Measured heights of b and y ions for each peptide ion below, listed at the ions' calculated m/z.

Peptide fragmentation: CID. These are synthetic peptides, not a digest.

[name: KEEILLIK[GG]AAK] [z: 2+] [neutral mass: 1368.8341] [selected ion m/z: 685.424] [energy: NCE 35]
Mass Relative Ion
218.150 5 y2
258.145 20 b2
289.187 9 y3
379.250 2 y6^2
387.187 20 b3
435.792 1 y7^2
492.334 2 y8^2
500.271 16 b4
531.325 58 y4
541.334 2 b8^2
556.856 2 y9^2
576.853 100 b9^2
612.372 7 b10^2
613.356 30 b5
621.377 9 y10^2
644.409 57 y5
726.440 28 b6
757.493 67 y6
839.524 41 b7
870.577 69 y7
983.661 27 y8
1081.662 18 b8
1112.704 45 y9
1152.699 18 b9
1223.736 34 b10
1241.746 52 y10
END

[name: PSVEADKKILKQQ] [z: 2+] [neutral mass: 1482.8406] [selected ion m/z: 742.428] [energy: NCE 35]
Mass Relative Ion
275.135 11 y2
284.160 5 b3
403.230 33 y3
413.203 19 b4
443.298 5 y7^2
484.240 14 b5
484.774 2 b9^2
500.811 1 y8^2
516.314 33 y4
536.330 9 y9^2
541.316 4 b10^2
599.267 78 b6
600.851 14 y10^2
605.364 40 b11^2
629.398 22 y5
650.385 35 y11^2
669.393 94 b12^2
693.901 36 y12^2
727.362 26 b7
757.493 36 y6
855.457 28 b8
885.588 100 y7
968.541 43 b9
1000.615 23 y8
1071.652 31 y9
1081.625 84 b10
1200.695 16 y10
1209.720 53 b11
1299.763 2 y11
1337.779 4 b12
END

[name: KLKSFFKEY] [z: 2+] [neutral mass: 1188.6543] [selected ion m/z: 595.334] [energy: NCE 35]
Mass Relative Ion
182.081 5 y1
242.186 7 b2
293.647 27 y4^2
311.124 3 y2
370.281 7 b3
376.229 7 b6^2
439.219 9 y3
440.276 15 b7^2
457.313 3 b4
474.745 8 y7^2
504.797 100 b8^2
531.287 8 y8^2
586.287 37 y4
604.382 5 b5
733.356 8 y5
751.450 18 b6
820.388 17 y6
879.545 40 b7
948.483 19 y7
1008.588 4 b8
1061.567 13 y8
END

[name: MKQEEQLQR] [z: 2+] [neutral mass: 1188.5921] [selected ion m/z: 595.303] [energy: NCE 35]
Mass Relative Ion
175.119 7 y1
260.143 22 b2
303.178 13 y2
388.201 19 b3
416.262 11 y3
465.736 7 y7^2
508.247 6 b8^2
517.244 19 b4
529.783 39 y8^2
544.320 33 y4
646.286 15 b5
673.363 30 y5
774.345 6 b6
802.405 43 y6
887.429 11 b7
930.464 100 y7
1015.488 15 b8
END